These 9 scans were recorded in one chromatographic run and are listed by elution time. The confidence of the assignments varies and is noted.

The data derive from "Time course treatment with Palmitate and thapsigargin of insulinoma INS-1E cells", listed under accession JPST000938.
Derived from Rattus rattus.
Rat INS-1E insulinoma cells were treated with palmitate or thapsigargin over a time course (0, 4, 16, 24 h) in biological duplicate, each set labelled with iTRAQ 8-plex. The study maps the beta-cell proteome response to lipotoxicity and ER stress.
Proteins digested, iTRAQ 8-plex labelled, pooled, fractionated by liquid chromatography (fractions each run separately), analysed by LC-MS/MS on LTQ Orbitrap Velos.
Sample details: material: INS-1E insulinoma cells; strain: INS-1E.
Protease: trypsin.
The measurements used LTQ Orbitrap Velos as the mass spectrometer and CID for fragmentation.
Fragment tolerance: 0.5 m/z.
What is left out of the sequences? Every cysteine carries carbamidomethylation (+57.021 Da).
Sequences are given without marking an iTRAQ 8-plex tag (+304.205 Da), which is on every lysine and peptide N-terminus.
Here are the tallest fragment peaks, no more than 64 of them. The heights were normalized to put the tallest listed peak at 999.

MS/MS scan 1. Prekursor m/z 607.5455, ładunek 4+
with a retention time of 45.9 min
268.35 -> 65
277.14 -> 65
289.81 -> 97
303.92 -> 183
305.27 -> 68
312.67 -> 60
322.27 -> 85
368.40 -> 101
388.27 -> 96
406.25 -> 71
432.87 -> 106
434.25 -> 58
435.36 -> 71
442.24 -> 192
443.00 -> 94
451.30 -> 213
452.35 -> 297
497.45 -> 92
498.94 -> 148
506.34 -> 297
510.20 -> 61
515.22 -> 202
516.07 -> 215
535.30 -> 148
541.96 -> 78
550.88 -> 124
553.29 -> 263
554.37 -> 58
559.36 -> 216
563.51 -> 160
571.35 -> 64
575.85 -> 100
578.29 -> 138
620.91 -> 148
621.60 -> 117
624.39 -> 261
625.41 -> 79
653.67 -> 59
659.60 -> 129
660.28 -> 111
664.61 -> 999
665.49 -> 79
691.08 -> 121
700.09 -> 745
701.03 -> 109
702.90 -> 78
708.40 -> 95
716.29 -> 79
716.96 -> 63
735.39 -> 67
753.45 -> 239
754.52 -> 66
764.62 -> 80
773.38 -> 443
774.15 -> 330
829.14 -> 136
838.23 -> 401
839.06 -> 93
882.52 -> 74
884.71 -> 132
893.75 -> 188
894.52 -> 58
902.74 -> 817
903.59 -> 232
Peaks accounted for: none
Proposed sequence: no confident match

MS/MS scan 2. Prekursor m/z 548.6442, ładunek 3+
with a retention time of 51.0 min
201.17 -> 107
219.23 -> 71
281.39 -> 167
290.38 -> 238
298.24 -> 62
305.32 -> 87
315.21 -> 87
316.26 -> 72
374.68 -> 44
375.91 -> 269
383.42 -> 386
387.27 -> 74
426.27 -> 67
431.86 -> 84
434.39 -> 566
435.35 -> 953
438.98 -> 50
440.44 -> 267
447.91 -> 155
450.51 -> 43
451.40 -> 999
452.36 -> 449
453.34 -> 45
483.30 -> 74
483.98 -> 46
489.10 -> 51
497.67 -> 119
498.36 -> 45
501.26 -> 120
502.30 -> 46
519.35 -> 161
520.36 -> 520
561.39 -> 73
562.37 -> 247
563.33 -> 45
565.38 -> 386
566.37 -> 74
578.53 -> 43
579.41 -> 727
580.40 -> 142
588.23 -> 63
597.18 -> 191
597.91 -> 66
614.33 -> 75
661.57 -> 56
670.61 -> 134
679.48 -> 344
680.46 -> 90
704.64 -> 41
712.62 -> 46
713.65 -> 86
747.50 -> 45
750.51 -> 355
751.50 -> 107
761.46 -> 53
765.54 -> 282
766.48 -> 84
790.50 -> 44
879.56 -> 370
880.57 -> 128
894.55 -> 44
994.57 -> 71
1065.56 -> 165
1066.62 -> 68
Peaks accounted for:
  451.40 y1
  579.41 y2
  290.38 y2(2+)
  765.54 y4
  383.42 y4(2+)
  894.55 y5
  447.91 y5(2+)
  483.30 y6(2+)
  565.38 b2
  679.48 b3
  750.51 b4
  375.91 b4(2+)
  879.56 b5
  440.44 b5(2+)
  994.57 b6
  497.67 b6(2+)
  1065.56 b7
  434.39 y1-17
  561.39 y2-18
  562.37 y2-17
  597.18 y8(2+) or b8(2+)
  563.33 y2-17 13C
  566.37 b2 13C
  580.40 y2 13C
  680.46 b3 13C
  751.50 b4 13C
  766.48 y4 13C
  880.57 b5 13C
  1066.62 b7 13C
Proposed sequence: FLNAEN(deam)AQK, probable; FINAEN(deam)AQK, outside chance
Leucine and isoleucine cannot be told apart here.
PTMs: deamidation on N6 | Formula: C59[13C]14H118N18[15N]2O22 | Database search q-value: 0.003 | Order not shown by the fragments: F1-L2

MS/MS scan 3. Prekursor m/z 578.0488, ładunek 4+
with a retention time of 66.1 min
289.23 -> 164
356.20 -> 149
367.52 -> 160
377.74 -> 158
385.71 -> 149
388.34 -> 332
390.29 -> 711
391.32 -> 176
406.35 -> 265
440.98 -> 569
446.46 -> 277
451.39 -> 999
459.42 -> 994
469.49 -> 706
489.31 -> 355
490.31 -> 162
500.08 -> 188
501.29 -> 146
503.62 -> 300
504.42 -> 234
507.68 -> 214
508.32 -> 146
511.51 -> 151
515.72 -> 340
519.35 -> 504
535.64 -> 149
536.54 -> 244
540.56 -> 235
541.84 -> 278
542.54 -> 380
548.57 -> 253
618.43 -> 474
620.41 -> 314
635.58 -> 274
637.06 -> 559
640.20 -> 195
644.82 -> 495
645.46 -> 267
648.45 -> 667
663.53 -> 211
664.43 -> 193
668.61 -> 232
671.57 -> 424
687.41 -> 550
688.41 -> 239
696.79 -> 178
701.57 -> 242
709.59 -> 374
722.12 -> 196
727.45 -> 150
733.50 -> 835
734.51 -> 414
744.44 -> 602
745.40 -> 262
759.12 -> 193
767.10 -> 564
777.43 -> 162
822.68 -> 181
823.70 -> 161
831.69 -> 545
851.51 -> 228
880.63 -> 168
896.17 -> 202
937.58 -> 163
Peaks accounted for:
  459.42 y4(2+)
  644.82 y7(2+)
  709.59 y8(2+)
  767.10 y9(2+)
  831.69 y10(2+)
  896.17 y11(2+)
  406.35 b1
  519.35 b2
  648.45 b3
  777.43 b4
  511.51 b6(2+)
  696.79 b9(2+)
  620.41 a3
Proposed sequence: TLEEDEEELFKM(diox)R, probable
PTMs: dioxidation on M12 | Formula: C85[13C]14H161N23[15N]2O35S | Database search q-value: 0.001 | Order not shown by the fragments: E7-L9, F10-R13

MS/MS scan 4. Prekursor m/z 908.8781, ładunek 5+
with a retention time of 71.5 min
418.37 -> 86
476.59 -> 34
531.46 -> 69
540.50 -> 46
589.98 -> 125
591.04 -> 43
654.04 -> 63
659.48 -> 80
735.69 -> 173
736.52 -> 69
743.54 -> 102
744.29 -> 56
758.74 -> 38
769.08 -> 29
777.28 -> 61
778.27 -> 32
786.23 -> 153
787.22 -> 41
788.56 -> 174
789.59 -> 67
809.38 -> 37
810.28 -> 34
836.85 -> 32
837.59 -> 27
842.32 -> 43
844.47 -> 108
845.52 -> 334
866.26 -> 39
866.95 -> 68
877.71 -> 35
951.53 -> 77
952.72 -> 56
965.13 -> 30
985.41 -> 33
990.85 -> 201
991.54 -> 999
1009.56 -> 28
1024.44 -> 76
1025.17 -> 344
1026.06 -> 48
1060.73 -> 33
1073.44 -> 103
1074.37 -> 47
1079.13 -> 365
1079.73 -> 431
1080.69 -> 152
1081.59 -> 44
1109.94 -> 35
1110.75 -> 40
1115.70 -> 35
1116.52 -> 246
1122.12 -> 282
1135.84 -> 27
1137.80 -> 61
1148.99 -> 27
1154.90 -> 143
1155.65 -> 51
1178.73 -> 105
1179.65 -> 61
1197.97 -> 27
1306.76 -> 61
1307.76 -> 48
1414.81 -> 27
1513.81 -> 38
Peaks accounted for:
  1137.80 y15(2+)
  990.85 y22(3+)
  1079.13 y24(3+)
  1154.90 y26(3+)
  418.37 b1
  531.46 b2
  659.48 b3
  788.56 b4
  951.53 b5
  1079.73 b6
  1178.73 b7
  589.98 b7(2+)
  1306.76 b8
  735.69 b9(2+)
  786.23 b10(2+)
  789.59 b4 13C
  952.72 b5 13C
  1080.69 b6 13C
  1179.65 b7 13C
  1307.76 b8 13C
Proposed sequence: ILQEYQVQYTPQGDSD(-h2o)DGKENQTVHKNLDGLL, outside chance; ILQEYQVQYTPQGDSDD(-h2o)GKENQTVHKNLDGLL, outside chance; ILQEYQVQYTPQGD(-h2o)SDDGKENQTVHKNLDGLL, outside chance; ILQEYQVQYT(-h2o)PQGDSDDGKENQTVHKNLDGLL, outside chance
Too few site-determining ions to place the modification firmly.

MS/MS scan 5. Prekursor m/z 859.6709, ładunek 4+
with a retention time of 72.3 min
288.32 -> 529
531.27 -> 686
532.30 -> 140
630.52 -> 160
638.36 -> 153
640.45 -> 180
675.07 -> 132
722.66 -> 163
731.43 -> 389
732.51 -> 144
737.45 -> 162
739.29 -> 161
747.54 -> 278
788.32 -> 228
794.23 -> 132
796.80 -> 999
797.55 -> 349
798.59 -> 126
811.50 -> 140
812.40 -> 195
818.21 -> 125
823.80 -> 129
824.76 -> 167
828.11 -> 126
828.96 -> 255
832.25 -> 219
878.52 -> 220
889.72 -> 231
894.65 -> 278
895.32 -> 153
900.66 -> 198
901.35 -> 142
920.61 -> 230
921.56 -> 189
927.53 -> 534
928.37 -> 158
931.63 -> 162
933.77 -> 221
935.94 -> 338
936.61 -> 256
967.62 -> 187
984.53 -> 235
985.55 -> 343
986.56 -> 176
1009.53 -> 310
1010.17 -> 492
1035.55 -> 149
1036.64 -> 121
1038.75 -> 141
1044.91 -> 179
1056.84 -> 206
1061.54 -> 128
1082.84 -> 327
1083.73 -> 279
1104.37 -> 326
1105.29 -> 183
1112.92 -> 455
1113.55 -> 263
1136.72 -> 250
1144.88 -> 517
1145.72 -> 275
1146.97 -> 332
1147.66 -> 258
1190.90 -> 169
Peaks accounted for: none
Proposed sequence: unassigned

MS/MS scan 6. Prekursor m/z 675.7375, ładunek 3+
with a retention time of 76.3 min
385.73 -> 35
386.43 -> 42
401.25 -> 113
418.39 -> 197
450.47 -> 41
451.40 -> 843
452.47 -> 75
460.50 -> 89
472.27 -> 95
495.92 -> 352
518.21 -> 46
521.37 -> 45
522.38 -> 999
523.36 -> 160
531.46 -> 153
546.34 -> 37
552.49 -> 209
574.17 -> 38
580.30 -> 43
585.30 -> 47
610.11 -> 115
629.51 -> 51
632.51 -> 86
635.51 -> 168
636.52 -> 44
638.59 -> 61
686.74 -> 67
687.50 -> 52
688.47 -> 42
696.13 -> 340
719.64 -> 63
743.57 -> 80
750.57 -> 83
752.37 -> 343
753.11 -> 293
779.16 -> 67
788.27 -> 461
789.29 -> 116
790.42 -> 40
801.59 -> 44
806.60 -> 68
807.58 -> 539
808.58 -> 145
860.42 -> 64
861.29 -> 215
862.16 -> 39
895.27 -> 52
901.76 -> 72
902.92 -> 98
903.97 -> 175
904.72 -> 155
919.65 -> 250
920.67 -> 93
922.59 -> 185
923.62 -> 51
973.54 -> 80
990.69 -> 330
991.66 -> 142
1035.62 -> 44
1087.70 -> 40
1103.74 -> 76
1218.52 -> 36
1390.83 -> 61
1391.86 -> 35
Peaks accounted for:
  451.40 y1
  522.38 y2
  635.51 y3
  750.57 y4
  807.58 y5
  922.59 y6
  1035.62 y7
  418.39 b1
  531.46 b2
  632.51 b3
  719.64 b4
  806.60 b5
  919.65 b6
  460.50 b6(2+)
  990.69 b7
  495.92 b7(2+)
  1103.74 b8
  552.49 b8(2+)
  610.11 b9(2+)
  638.59 b10(2+)
  1390.83 b11
  696.13 b11(2+)
  752.37 b12(2+)
  788.27 b13(2+)
  629.51 b10-18(2+)
  743.57 b12-18(2+)
  779.16 b13-18(2+)
  452.47 y1 13C
  523.36 y2 13C
  636.52 y3 13C
  808.58 y5 13C
  920.67 b6 13C
  923.62 y6 13C
  991.66 b7 13C
  1391.86 b11 13C
Proposed sequence: ILTSSLALN(deam)GDLAK, secure
PTMs: deamidation on N9 | Formula: C76[13C]14H157N21[15N]2O28 | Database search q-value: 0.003 | Protein match: Tankyrase 1 binding protein 1 (Tnks1bp1, D3ZF26) | Order not shown by the fragments: none

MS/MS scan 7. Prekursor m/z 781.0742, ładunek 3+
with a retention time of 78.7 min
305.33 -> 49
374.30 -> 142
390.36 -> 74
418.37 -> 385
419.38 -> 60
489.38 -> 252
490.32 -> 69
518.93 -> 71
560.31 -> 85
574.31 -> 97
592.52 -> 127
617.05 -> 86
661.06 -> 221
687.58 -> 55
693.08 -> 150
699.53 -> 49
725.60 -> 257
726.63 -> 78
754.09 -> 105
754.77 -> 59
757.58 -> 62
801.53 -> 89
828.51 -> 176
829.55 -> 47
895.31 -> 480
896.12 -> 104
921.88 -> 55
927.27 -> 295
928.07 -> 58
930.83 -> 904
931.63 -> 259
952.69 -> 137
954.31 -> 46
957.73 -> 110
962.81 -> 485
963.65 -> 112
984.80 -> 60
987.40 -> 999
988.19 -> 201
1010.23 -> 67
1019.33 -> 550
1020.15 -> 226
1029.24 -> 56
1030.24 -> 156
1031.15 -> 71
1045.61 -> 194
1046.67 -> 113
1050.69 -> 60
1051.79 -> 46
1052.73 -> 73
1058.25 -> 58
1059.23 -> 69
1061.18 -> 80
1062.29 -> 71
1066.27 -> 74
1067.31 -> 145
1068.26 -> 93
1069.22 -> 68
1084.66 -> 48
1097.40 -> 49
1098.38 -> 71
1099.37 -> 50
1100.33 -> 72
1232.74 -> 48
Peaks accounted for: none
Proposed sequence: no peptide assigned

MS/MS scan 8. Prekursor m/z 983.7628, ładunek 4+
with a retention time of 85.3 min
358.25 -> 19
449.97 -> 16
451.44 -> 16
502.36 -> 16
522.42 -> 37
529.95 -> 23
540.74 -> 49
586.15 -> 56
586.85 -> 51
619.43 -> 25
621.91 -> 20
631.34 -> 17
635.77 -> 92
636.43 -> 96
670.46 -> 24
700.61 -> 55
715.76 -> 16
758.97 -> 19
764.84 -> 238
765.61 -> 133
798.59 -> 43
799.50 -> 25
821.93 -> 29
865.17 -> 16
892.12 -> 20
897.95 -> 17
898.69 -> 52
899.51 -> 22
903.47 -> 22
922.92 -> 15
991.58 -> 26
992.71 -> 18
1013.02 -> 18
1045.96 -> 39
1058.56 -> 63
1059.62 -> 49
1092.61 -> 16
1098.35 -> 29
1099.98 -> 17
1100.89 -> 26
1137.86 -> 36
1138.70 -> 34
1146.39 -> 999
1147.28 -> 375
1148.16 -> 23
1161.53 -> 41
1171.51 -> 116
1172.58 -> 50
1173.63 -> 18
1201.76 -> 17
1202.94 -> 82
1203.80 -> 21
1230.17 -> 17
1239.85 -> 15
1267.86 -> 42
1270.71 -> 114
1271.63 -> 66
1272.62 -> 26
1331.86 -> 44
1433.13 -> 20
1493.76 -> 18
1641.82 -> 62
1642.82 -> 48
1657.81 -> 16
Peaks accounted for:
  451.44 y1
  522.42 y2
  798.59 y4
  1146.39 y18(2+)
  1202.94 y19(2+)
  1331.86 y21(2+)
  670.46 b2
  1058.56 b5
  1171.51 b6
  1270.71 b7
  1641.82 b10
  635.77 b7(2+) or y3
  764.84 y18(3+) or b9(2+)
  1059.62 b5 13C
  1172.58 b6 13C
  1271.63 b7 13C
  1642.82 b10 13C
Proposed sequence: W(diox)M(ox)EVCLVEELPPTTELEEGLRNGVYLAK, probable
PTMs: dioxidation on W1 and oxidation on M2 | Formula: C160[13C]14H279N41[15N]2O55S2 | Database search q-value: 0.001 | Protein match: IQ motif containing GTPase activating protein 2 (Iqgap2, A0A8I6AM38) | Order not shown by the fragments: W1-M2, E3-C5, P11-V24, Y25-L26

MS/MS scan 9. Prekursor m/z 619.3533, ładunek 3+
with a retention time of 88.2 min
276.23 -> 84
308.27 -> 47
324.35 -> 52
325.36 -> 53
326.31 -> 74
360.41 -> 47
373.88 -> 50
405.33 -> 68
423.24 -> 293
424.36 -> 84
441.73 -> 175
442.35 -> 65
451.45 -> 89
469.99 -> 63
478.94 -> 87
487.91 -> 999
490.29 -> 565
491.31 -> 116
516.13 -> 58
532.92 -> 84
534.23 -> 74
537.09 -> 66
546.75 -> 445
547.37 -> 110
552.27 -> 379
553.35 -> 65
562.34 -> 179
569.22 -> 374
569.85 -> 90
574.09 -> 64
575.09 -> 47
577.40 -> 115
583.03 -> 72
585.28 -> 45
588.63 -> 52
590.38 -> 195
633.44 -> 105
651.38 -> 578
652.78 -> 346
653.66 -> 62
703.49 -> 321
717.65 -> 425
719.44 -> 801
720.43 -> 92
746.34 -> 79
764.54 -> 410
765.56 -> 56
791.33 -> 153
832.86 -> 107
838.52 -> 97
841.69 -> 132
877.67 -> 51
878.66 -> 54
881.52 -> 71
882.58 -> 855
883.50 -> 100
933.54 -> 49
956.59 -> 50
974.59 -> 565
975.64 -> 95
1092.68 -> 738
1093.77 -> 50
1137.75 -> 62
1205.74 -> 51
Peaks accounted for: none
Proposed sequence: unidentified